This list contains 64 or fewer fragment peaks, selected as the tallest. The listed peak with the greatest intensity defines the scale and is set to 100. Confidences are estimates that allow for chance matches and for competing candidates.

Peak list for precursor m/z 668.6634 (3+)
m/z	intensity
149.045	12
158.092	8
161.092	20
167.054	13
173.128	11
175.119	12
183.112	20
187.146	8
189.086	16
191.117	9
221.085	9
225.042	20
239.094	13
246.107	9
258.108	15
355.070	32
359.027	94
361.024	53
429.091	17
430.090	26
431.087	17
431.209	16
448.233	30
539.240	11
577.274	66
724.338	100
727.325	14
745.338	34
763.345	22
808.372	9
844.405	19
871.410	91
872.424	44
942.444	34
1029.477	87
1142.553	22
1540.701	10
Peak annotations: 175.119: y1, 448.233: y3, 577.274: y4, 724.338: y5, 871.410: y6, 942.444: y7, 1029.477: y8, 1142.553: y9, 189.086: b2, 763.345: b8, 158.092: y1-NH3, 431.209: y3-NH3, 258.108: b3-H2O, 745.338: b8-H2O, 844.405: b9-H2O, 161.092: a2, 246.107: int. SSA, 872.424: y6+i
Best match: TSSLESSAVISAFFEC(+57.02)LR
Est. probability: 99%
Modifications: carbamidomethylation on C16 | Chemical formula: C87H138N22O30S | Monoisotopic mass: 2002.9670 Da | Mass error: +0.7 ppm | Bond coverage: 10 of 17 | Residues the ladder does not order: T1-S2, S3-A8, C16-L17

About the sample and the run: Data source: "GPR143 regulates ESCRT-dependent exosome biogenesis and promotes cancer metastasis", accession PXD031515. The origin of the sample is Homo sapiens. Spectra were acquired on Q Exactive.